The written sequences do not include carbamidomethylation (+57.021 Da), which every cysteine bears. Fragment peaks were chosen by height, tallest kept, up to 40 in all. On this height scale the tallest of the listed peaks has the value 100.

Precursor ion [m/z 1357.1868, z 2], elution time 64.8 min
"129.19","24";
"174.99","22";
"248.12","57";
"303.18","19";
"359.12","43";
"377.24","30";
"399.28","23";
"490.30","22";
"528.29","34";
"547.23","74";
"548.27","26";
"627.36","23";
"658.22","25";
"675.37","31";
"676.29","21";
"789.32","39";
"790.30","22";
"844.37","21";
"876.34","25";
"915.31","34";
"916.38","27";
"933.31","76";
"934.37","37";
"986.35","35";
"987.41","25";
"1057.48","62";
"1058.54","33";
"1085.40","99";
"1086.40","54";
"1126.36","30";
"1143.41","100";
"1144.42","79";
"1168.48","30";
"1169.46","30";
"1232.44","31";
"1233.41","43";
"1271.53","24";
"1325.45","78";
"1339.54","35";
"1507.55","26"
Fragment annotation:
1143.41  y11
1085.40  b10
1144.42  y11 isotope
933.31  y9
547.23  y5
1057.48  a10
248.12  y2
1086.40  b10 isotope
789.32  y7
934.37  y9 isotope
986.35  b9
915.31  b8
528.29  b4
675.37  y6
1232.44  b11
377.24  y3
1126.36  y11-NH3
548.27  y5 isotope
876.34  y8
658.22  y6-NH3
987.41  b9 isotope
1271.53  y13
129.19  a1 or y1-H2O
627.36  b5
399.28  b3
490.30  y4
790.30  y7 isotope
844.37  b7
Rank 1: RLEEVGCAAVM[Oxidation]PLGAPIGSNQGLETK
Posterior probability: 0.99
Modifications: oxidation on M11
Molecular formula: C114H193N33O39S2
Theoretical neutral mass: 2712.3575 Da
Precursor mass error: +0.6 ppm
Precursor neutral mass: 2712.359 Da
Residues whose order the peaks leave open: R1-E3, G6-C7, P12-L13, G14-A15, P16-I17, T25-K26

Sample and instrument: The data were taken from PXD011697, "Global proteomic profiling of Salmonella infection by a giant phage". The specimen is from Salmonella phage SPN3US. Sample conditions: material: cells; medium: M9CA medium with glucose. Enzymatic digestion was performed using trypsin. Instrument = Orbitrap Fusion Lumos. Fragment masses are of low resolution, good to about 0.5 m/z.